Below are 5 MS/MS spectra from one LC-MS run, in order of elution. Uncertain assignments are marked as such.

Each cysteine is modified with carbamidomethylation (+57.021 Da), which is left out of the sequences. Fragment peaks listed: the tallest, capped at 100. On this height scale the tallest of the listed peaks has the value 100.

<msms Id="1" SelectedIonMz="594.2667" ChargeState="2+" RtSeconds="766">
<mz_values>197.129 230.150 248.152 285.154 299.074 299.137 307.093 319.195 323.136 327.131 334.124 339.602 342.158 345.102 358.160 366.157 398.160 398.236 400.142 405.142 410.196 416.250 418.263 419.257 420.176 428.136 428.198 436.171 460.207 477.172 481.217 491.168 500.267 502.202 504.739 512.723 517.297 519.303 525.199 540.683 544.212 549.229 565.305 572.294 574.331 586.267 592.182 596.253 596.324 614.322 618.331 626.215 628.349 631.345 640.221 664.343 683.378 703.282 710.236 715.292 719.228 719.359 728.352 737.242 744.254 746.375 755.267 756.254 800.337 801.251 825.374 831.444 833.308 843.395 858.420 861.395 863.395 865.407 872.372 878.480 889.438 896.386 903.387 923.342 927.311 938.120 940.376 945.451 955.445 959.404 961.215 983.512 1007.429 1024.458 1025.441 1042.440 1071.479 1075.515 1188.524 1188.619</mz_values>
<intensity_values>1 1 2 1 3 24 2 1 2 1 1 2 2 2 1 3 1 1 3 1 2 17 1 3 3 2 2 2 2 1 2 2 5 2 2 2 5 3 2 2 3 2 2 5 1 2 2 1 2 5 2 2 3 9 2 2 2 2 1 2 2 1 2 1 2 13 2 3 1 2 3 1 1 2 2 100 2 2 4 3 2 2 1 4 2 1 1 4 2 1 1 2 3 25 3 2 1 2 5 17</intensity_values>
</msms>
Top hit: no confident match

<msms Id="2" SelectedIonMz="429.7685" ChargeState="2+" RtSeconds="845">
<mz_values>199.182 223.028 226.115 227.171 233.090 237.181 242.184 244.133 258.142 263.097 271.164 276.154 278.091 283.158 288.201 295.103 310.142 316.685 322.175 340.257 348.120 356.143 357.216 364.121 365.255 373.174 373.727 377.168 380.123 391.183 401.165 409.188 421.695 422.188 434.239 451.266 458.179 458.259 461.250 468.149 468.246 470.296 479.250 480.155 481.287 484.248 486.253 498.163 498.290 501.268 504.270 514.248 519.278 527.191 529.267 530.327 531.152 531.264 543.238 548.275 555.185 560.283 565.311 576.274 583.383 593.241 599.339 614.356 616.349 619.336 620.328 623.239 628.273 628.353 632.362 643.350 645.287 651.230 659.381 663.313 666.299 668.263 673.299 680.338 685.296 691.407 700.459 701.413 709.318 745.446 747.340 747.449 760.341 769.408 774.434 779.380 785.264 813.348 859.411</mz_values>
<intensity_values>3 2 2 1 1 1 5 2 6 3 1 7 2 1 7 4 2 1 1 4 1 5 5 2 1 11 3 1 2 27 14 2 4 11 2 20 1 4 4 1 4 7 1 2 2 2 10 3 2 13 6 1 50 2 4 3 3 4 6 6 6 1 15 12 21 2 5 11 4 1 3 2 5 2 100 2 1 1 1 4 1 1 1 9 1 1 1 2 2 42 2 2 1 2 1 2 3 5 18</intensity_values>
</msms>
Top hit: LIIKDEK (prob. 75%); else none of these (prob. 25%)
Annotation:
632.36 → y5
519.28 → y4
745.45 → y6
391.18 → y3
583.38 → b5
501.27 → y4-H2O
373.17 → y3-H2O
614.36 → y5-H2O
486.25 → internal IKDE
276.15 → y2
470.30 → internal IIKD
258.14 → y2-H2O
357.22 → internal IKD
340.26 → b3
199.18 → a2
316.69 → y5^2

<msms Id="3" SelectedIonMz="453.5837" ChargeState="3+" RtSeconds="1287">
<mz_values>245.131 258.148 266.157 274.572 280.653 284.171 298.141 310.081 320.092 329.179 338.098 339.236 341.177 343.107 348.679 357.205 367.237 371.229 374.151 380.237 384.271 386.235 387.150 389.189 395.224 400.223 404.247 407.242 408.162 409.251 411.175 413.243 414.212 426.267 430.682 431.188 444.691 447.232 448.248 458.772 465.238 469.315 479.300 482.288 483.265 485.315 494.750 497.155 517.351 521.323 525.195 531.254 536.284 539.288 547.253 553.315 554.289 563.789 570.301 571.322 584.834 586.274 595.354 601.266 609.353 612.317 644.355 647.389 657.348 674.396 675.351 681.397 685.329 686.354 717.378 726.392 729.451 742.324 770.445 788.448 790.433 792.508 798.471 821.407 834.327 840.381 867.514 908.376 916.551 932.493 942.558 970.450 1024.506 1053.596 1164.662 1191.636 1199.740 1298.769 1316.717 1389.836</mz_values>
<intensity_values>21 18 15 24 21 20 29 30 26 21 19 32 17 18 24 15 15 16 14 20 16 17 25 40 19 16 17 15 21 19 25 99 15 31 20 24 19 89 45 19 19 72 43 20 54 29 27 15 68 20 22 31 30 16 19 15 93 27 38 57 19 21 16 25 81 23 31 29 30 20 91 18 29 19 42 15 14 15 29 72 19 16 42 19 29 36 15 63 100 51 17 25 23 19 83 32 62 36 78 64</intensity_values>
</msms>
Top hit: AKLNGSIDLYHK (prob. 70%); else none of these (prob. 30%)
Annotation:
554.29 → b6-NH3
675.35 → y5
447.23 → y3
571.32 → b6
932.49 → y8
448.25 → b9-NH3^2
644.36 → y11^2
657.35 → y5-H2O
284.17 → y2
409.25 → b4-H2O
400.22 → b8^2
553.32 → b6-H2O

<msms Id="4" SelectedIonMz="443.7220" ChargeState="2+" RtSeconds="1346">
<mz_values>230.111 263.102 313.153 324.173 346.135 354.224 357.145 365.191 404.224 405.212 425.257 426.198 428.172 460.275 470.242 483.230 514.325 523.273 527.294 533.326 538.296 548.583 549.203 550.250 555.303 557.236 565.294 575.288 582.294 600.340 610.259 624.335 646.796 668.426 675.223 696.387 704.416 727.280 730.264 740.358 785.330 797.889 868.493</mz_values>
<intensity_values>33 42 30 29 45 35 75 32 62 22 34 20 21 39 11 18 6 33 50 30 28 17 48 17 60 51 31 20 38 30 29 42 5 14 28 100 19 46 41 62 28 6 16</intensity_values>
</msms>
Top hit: none found

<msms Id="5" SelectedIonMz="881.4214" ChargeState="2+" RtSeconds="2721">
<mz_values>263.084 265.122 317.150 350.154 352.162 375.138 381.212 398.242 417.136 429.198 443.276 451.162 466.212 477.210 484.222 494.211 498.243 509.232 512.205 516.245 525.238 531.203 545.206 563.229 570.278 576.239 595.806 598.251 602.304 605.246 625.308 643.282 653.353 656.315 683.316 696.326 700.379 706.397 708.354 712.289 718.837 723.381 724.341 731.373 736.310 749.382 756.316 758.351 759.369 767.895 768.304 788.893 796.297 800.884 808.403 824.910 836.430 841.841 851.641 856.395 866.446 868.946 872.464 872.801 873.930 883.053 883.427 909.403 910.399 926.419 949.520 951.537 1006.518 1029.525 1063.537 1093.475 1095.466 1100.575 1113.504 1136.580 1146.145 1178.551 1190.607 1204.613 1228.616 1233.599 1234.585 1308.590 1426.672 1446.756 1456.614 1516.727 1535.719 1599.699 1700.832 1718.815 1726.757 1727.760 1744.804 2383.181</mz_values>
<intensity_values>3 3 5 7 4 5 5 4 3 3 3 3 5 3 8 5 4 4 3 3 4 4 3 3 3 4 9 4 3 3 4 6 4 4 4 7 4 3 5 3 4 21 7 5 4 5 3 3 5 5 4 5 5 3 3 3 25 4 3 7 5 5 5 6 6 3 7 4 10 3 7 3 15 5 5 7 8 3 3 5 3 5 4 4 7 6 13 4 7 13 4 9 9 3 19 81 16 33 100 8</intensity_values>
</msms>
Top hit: unassigned

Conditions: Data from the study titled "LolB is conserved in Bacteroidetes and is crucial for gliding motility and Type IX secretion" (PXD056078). The sample originates from Flavobacterium johnsoniae. For digestion, trypsin was used. Tandem mass spectra were obtained on timsTOF Pro.